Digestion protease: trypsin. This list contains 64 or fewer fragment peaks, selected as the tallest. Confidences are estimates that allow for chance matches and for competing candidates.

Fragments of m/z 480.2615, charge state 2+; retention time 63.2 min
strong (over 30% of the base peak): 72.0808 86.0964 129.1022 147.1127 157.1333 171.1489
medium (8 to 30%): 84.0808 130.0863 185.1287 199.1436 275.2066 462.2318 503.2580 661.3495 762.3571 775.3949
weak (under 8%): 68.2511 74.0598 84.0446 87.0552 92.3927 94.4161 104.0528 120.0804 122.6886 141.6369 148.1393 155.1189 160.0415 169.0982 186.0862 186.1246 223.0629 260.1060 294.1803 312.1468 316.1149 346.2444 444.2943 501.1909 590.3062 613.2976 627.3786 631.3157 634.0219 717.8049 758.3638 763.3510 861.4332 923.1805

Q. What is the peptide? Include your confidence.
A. ALNAEDAKK (0.99)

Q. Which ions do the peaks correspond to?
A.
- 157.1333: a2+
- 129.1022: y1-H2O+
- 86.0964: immonium L/I
- 147.1127: y1+
- 775.3949: y7+
- 185.1287: b2+
- 84.0808: immonium K-NH3
- 130.0863: y1-NH3+
- 661.3495: y6+
- 275.2066: y2+
- 87.0552: immonium N
- 346.2444: y3+
- 186.0862: int NA
- 758.3638: y7-NH3+
- 590.3062: y5+
- 316.1149: int AED
- 84.0446: immonium E-H2O

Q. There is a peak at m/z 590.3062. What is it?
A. m/z 590.3062 is identified as y5+, representing the last 5 residues (EDAKK), charge 1+.

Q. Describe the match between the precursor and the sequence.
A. Theory gives m/z 480.2615; the error is then +0.1 ppm.

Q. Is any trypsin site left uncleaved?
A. Missed cleavages: 1; C-terminal to K8.

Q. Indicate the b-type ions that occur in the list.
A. b2.